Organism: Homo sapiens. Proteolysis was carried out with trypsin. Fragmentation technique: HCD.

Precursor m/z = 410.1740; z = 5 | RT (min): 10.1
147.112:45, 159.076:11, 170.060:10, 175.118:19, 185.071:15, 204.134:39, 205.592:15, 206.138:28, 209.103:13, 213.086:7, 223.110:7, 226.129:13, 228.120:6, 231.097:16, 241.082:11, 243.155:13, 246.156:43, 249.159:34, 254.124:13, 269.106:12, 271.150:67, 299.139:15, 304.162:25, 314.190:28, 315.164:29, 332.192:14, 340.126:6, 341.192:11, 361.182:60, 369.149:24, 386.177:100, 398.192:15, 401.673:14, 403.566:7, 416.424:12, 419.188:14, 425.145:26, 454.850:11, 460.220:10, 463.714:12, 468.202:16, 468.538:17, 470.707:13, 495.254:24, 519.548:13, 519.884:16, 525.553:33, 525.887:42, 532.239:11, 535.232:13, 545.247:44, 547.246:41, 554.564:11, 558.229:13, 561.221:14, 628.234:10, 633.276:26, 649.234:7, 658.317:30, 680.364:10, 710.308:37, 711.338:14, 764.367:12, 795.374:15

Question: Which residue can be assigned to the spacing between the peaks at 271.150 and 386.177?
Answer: It works out to 115.027, which fits aspartate (D) (residue mass 115.027).

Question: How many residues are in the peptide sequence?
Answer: A total of 17 residues.

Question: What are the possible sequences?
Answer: RNDSGDHSDHMHYYQGK 0.99

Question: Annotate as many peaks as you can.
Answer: 147.112 is y1 | 204.134 is y2 | 243.155 is a2 | 254.124 is b2-NH3 | 269.106 is HM internal | 271.150 is b2 | 315.164 is y3-NH3 | 332.192 is y3 | 340.126 is DHS internal | 369.149 is b3-NH3 | 386.177 is b3 | 398.192 is y6++ | 463.714 is y7++ | 468.202 is y11+++ | 468.538 is y11+++ iso1 | 495.254 is y4 | 525.553 is y13+++ | 525.887 is y13+++ iso1 | 532.239 is y8++ | 554.564 is y14+++ | 561.221 is b10++ | 628.234 is b6-NH3 | 633.276 is y10++ | 658.317 is y5 | 795.374 is y6

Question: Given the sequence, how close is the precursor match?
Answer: Referenced to the computed m/z of 410.1752, the error is -3.0 ppm.